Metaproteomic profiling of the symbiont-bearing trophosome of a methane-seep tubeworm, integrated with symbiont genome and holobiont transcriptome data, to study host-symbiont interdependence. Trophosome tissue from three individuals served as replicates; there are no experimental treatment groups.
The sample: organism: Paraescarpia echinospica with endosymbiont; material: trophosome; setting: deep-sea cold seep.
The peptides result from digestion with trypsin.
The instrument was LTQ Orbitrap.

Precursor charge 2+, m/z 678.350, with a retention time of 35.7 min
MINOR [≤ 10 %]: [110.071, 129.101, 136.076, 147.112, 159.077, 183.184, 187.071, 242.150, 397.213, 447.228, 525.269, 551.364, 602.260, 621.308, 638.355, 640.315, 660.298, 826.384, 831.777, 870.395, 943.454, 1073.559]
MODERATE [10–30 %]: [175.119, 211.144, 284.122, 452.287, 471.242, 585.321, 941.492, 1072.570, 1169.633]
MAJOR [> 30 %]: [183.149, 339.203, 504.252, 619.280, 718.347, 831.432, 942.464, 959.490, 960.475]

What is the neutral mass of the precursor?
First m/z − 1.00728, then × 2: 1354.685 Da.

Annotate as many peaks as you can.
175.119 is y1 +R; 447.228 is y4 +GSQ; 504.252 is y5 +G; 619.280 is y6 +D; 718.347 is y7 +V; 831.432 is y8 +L; 959.490 is y9 +Q; 1072.570 is y10 +I; 1169.633 is y11 +P; 585.321 is y11²⁺; 187.071 is b2 +GE; 284.122 is b3 +P; 397.213 is b4 +I; 525.269 is b5 +Q; 638.355 is b6 +L; 602.260 is y6-NH3; 941.492 is y9-H2O; 942.464 is y9-NH3; 471.242 is y9-H2O²⁺; 159.077 is a2; 183.149 is internal-PI-CO; 211.144 is internal-PI; 242.150 is internal-IQ; 339.203 is internal-PIQ; 452.287 is internal-PIQL

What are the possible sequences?
- GEPIQLVDGGSQR (0.99)

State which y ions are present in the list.
y1, y4, y5, y6, y7, y8, y9, y10 and y11.

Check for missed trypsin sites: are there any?
No.

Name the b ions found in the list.
b2, b3, b4, b5 and b6.

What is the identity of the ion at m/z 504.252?
The identity of the m/z 504.252 peak is y5: the last 5 residues (GGSQR), charge 1+.